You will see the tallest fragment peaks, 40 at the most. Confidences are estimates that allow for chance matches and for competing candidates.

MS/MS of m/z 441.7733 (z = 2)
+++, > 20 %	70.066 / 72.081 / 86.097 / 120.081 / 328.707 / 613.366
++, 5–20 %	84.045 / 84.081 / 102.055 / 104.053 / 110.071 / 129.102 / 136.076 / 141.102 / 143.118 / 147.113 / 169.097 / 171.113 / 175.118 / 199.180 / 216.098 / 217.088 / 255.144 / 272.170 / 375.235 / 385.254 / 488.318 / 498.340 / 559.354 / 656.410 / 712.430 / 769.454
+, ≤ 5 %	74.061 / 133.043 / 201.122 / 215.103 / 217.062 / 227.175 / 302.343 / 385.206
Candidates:
1) LGVDLIPR 0.99
PTMs: none; Calculated monoisotopic mass: 881.5335 Da; Precursor mass error: -1.6 ppm; Cleavages seen: 7 of 7; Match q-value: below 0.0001; Protein: Dynamin GTPase (QR46_4229, A0A132NNZ5); Residues: 639-646; Measured neutral mass: 881.532 Da
What each peak is:
175.118,y1+
272.170,y2+
385.254,y3+
498.340,y4+
613.366,y5+
712.430,y6+
769.454,y7+
171.113,b2+
385.206,b4+
255.144,y2-NH3+
143.118,a2+
199.180,LI-CO internal
215.103,VD internal
227.175,LI internal
70.066,imm(P)
72.081,imm(V)
86.097,imm(L/I)

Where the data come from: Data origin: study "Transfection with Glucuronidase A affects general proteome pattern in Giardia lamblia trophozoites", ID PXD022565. Material from Giardia duodenalis assemblage B was analysed. Sample details: strain: WBC6; material: trophozoites; genotype: wild type (untransfected); medium: modified TYI-S-33. Digested with trypsin. Tandem mass spectra were obtained on Q Exactive HF by means of HCD fragmentation.